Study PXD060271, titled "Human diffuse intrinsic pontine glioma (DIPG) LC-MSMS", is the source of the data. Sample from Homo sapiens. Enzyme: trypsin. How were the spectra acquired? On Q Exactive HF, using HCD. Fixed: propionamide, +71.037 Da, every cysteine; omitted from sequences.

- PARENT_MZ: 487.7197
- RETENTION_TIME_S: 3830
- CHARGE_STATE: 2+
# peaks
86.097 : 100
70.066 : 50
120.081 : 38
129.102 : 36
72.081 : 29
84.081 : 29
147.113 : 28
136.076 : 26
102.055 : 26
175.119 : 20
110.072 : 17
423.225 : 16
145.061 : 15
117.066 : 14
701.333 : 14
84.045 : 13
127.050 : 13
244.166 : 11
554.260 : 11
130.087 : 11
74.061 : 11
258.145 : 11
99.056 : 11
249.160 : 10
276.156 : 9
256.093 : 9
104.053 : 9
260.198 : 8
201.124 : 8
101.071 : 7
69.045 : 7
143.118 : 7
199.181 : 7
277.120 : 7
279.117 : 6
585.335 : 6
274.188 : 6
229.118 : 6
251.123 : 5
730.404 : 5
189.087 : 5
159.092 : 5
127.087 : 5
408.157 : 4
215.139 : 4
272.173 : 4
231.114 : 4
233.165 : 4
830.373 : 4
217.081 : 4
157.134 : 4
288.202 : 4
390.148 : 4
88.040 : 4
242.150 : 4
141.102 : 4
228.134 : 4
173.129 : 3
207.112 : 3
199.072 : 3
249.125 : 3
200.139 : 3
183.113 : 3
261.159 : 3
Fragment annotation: Imm-E-H2O at 84.045, Imm-K-NH3 at 84.081, Imm-E at 102.055, Imm-M at 104.053, a2 at 117.066, Imm-F at 120.081, b2-H2O at 127.050, y1-H2O at 129.102, y1-NH3 at 130.087, b2 at 145.061, y1 at 147.113, b3-H2O at 256.093, y2-H2O at 258.145, y2 at 276.156, int(EFM-H2O) at 390.148, int(EFM) at 408.157, y3 at 423.225, y4 at 554.260, y5 at 701.333, y6 at 830.373
Top hit: GSEFMFEK
P(correct): 0.99
Molecular formula: C44H63N9O14S
Explained intensity: 41%
Bond coverage: 6 of 7
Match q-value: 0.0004
Protein match: RRP12-like protein (RRP12, Q5JTH9)
Taxon: Homo sapiens
Neutral mass: 973.425 Da